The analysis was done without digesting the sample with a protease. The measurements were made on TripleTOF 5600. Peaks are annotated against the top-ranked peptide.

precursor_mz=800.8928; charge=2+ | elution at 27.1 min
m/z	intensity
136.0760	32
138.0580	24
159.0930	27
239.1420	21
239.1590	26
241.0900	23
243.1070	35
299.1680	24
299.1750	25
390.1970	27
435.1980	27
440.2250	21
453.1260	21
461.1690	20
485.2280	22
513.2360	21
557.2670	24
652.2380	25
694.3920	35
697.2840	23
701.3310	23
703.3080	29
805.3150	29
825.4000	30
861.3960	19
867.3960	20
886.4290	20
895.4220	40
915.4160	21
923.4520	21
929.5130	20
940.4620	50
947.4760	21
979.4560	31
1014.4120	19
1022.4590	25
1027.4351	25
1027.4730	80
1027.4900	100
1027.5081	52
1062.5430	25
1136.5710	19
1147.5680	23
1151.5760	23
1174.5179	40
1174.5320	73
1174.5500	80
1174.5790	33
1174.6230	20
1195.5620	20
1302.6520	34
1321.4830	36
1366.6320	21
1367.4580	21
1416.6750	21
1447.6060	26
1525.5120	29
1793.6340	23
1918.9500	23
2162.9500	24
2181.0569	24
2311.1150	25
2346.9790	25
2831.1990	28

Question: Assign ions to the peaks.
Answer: 694.3920 = y6, 825.4000 = y7, 940.4620 = y8, 1027.4730 = y9, 1174.5500 = y10, 1302.6520 = y11, 1416.6750 = y12, 299.1680 = b3, 923.4520 = y8-NH3, 557.2670 = b5-NH3, 1195.5620 = b11-NH3, 435.1980 = int(SFAE)

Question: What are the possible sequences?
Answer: ALNQFSDMSFAEIK, 0.99

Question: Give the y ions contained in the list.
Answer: y6, y7, y8, y9, y10, y11 and y12.

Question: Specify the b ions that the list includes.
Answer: b3.

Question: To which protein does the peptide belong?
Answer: Pro-cathepsin H (CTSH, P09668), residues 78 to 91.

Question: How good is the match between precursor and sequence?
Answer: Error in ppm: +6.7 (calculated m/z 800.8874).